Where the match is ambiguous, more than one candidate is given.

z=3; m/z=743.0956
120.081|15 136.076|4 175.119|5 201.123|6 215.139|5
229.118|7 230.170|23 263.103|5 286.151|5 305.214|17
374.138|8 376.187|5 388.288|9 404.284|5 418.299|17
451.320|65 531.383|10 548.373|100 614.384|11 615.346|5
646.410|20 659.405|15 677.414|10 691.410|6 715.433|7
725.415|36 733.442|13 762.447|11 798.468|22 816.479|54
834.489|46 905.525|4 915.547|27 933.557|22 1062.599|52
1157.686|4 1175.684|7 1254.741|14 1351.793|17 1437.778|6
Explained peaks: 451.320 -> y1 | 548.373 -> y2 | 677.414 -> y3 | 905.525 -> y5 | 418.299 -> b1 | 531.383 -> b2 | 646.410 -> b3 | 733.442 -> b4 | 834.489 -> b5 | 933.557 -> b6 | 1062.599 -> b7 | 1175.684 -> b8 | 1437.778 -> b10 | 659.405 -> y3-18 | 715.433 -> b4-18 | 816.479 -> b5-18 | 915.547 -> b6-18 | 201.123 -> internal TV | 229.118 -> internal LD | 263.103 -> internal FD | 376.187 -> internal LFD | 120.081 -> immonium F | 305.214 -> intact tag
Best hit: (+304.21)-LLDSTVELFDIEPK(+304.21) 0.99
Modified residues: a TMTpro tag on the N-terminus and a TMTpro tag on K14 | Calculated monoisotopic mass: 2226.2644 Da | Bonds covered: 13 of 13 | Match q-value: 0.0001 | Protein's organism: Mus musculus | Measured neutral mass: 2226.265 Da

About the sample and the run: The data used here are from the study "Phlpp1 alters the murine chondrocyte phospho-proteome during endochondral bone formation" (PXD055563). Organism of origin: Mus musculus. Sample details: material: chondrocytes; extract: total protein (unenriched); fraction: 07. The proteins were cleaved with trypsin. The mass spectrometer was Orbitrap Fusion Lumos.